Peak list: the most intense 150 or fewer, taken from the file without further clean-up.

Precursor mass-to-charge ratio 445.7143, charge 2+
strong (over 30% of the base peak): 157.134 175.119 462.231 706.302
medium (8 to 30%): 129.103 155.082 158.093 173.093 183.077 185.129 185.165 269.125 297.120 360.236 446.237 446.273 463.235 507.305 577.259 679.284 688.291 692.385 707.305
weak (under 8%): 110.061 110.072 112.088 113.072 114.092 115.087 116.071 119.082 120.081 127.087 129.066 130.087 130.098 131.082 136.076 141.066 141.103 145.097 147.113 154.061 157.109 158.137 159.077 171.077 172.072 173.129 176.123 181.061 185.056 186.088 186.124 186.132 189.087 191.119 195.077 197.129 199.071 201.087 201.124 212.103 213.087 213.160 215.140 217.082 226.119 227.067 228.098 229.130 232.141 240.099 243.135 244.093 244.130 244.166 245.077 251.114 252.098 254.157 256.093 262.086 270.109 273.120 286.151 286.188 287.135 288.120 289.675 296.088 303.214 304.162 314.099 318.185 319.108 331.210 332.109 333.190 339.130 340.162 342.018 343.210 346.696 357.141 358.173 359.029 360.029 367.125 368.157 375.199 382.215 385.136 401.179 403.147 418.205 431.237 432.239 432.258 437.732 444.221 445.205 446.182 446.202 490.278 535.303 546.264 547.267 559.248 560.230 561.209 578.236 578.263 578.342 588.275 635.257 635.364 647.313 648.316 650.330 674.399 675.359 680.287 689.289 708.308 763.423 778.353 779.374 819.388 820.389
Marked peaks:
175.12  y1
304.16  y2
375.20  y3
462.23  y4
577.26  y5
706.30  y6
819.39  y7
185.13  b2
157.11  y1-H2O
158.09  y1-NH3
286.15  y2-H2O
287.14  y2-NH3
358.17  y3-NH3
444.22  y4-H2O
559.25  y5-H2O
560.23  y5-NH3
688.29  y6-H2O
157.13  a2
131.08  int(SA-CO)
141.07  int(SA-H2O)
159.08  int(SA)
173.09  int(AE-CO)
183.08  int(AE-H2O)
201.09  int(AE)
215.14  int(IE-CO)
217.08  int(ED-CO)
227.07  int(ED-H2O)
243.14  int(IE)
245.08  int(ED)
270.11  int(SAE-H2O)
288.12  int(SAE)
314.10  int(EDS-H2O)
332.11  int(EDS)
403.15  int(EDSA)
112.09  immonium R-NH3
158.14  a2 isotope
176.12  y1 isotope
463.24  y4 isotope
578.26  y5 isotope
689.29  y6-H2O isotope
707.31  y6 isotope
708.31  y6 2nd isotope
820.39  y7 isotope
Likeliest peptide: AIEDSAER - firm, 99%
Theoretical neutral mass: 889.4141 Da | Precursor mass error: -0.1 ppm | Intensity explained: 57% | Source protein: Periplakin (Ppl, Q9R269) | Protein positions: 536-543 | Neutral mass: 889.414 Da | Order not fixed by the main ion series: none

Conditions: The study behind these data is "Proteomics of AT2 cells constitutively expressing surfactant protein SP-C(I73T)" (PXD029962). The specimen is from Mus musculus. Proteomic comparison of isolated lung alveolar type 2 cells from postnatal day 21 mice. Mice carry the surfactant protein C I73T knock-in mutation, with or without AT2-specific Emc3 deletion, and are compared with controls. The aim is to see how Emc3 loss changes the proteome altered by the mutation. Sample details: strain: C57BL/6J; material: isolated lung alveolar type 2 cells; genotype: Sftpc I73T knock-in (I73T/CreERT). Cleaved with trypsin. Spectra were acquired by HCD fragmentation; the instrument was Q Exactive HF.